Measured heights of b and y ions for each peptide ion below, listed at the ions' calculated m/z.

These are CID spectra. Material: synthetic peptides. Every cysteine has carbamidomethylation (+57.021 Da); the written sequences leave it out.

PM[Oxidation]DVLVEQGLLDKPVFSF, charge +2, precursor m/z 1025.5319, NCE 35
360.122	29	b3
400.187	9	y3
459.191	42	b4
533.303	6	y9++
572.275	35	b5
596.308	52	y5
625.843	3	y11++
671.343	71	b6
690.364	5	y12++
724.403	51	y6
727.882	3	b13++
739.898	11	y13++
776.408	6	b14++
796.440	4	y14++
800.386	27	b7
825.942	6	b15++
839.430	51	y7
845.974	4	y15++
899.476	37	b16++
903.488	22	y16++
928.444	37	b8
942.992	100	b17++
952.514	91	y8
977.006	25	y17++
985.466	43	b9
1065.598	22	y9
1098.550	57	b10
1122.619	49	y10
1211.634	42	b11
1250.678	37	y11
1326.661	66	b12
1379.721	90	y12
1454.756	70	b13
1478.789	47	y13
1551.809	3	b14
1591.873	20	y14
1650.877	16	b15
1690.941	16	y15
1805.968	9	y16

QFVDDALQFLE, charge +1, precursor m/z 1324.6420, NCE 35
490.230	2	b4
536.271	9	y4
605.257	2	b5
649.356	5	y5
676.294	5	b6
720.393	5	y6
789.378	23	b7
835.420	5	y7
917.436	39	b8
950.447	5	y8
1049.515	32	y9
1064.505	68	b9
1177.589	100	b10

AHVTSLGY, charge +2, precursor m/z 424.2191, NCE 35
182.081	52	y1
209.103	1	b2
239.103	77	y2
308.172	4	b3
333.682	5	b7++
352.187	7	y3
388.701	9	y7++
409.219	8	b4
439.219	6	y4
496.251	6	b5
540.266	4	y5
609.336	83	b6
639.335	2	y6
666.357	100	b7

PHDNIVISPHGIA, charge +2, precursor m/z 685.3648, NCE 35
235.119	14	b2
350.146	5	b3
395.216	7	b7++
397.219	23	y4
438.732	1	b8++
464.189	9	b4
487.259	3	b9++
494.272	17	y5
510.795	3	y10++
555.788	16	b10++
568.309	3	y11++
577.273	27	b5
581.304	49	y6
584.299	47	b11++
636.838	14	y12++
640.841	100	b12++
676.341	20	b6
694.388	10	y7
789.425	63	b7
793.457	30	y8
876.457	24	b8
906.541	7	y9
973.510	3	b9
1020.584	9	y10
1110.569	3	b10
1135.611	20	y11
1167.591	2	b11

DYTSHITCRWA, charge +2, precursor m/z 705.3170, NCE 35
276.134	1	y2
279.098	3	b2
380.145	2	b3
403.703	1	y6++
432.235	6	y3
467.177	1	b4
472.232	20	y7++
515.748	16	y8++
566.272	24	y9++
567.753	22	b9++
592.266	17	y4
604.236	24	b5
647.803	48	y10++
660.793	100	b10++
693.314	57	y5
717.320	14	b6
806.398	38	y6
818.368	11	b7
943.457	20	y7
978.399	2	b8
1030.489	13	y8
1131.536	6	y9
1134.500	2	b9

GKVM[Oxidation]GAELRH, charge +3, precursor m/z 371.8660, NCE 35
156.077	48	y1
156.593	5	y2++
186.124	27	b2
213.135	58	y3++
245.128	2	b5++
277.656	8	y4++
280.647	8	b6++
285.192	8	b3
312.178	18	y2
313.174	18	y5++
341.685	20	y6++
345.168	32	b7++
415.203	40	y7++
425.262	48	y3
432.228	8	b4
464.737	100	y8++
479.761	65	b9++
489.249	15	b5
528.785	2	y9++
554.305	43	y4
560.286	12	b6
625.342	5	y5
682.363	15	y6
689.329	18	b7

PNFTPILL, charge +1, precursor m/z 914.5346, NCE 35
359.171	5	b3
455.323	40	y4
460.219	23	b4
556.370	7	y5
557.272	4	b5
670.356	42	b6
703.439	2	y6
783.440	100	b7

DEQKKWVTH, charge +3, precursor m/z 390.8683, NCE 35
129.066	27	y2++
156.077	93	y1
245.077	60	b2
257.124	47	y2
271.640	40	y4++
315.166	13	b5++
335.687	40	y5++
356.193	73	y3
373.135	40	b3
399.735	13	y6++
408.206	20	b6++
457.740	13	b7++
463.764	100	y7++
508.264	67	b8++
528.285	20	y8++
542.272	67	y4
629.325	27	b5
670.367	7	y5

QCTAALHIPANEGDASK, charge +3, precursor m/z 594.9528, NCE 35
234.145	2	y2
289.096	2	b2
305.182	4	y3
360.662	4	y7++
390.144	2	b3
391.684	25	b7++
396.180	2	y8++
420.209	4	y4
444.707	37	y9++
448.226	31	b8++
461.181	2	b4
477.230	9	y5
496.753	4	b9++
501.249	11	y10++
532.218	7	b5
569.778	8	y11++
589.293	3	b11++
606.273	4	y6
626.320	30	y12++
645.302	10	b6
653.814	6	b12++
661.839	41	y13++
697.357	17	y14++
720.316	10	y7
739.838	5	b14++
747.881	30	y15++
775.357	6	b15++
782.361	4	b7
791.353	8	y8
818.873	5	b16++
827.896	4	y16++
888.406	100	y9
895.445	3	b8
1001.490	8	y10